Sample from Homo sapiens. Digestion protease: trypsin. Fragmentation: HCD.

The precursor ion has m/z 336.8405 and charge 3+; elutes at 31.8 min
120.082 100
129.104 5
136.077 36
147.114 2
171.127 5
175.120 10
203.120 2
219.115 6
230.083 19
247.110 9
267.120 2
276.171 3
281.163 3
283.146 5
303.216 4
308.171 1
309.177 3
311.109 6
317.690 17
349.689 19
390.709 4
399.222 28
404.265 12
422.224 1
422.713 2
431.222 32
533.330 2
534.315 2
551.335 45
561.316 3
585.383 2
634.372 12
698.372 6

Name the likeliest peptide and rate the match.
FYM[Oxidation]FTKR (prob. 0.99)

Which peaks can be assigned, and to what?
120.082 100 imm. F
129.104 5 none
136.077 36 imm. Y
147.114 2 none
171.127 5 none
175.120 10 y1
203.120 2 none
219.115 6 none
230.083 19 none
247.110 9 none
267.120 2 none
276.171 3 y4^2+
281.163 3 none
283.146 5 a2
303.216 4 y2
308.171 1 none
309.177 3 none
311.109 6 int YM[Oxidation]
317.690 17 y5-CH4SO^2+
349.689 19 y5^2+
390.709 4 none
399.222 28 y6-CH4SO^2+
404.265 12 y3
422.224 1 none
422.713 2 y6-NH3^2+
431.222 32 y6^2+
533.330 2 none
534.315 2 none
551.335 45 y4
561.316 3 none
585.383 2 none
634.372 12 y5-CH4SO
698.372 6 y5

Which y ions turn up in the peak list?
y1, y2, y3, y4, y5 and y6.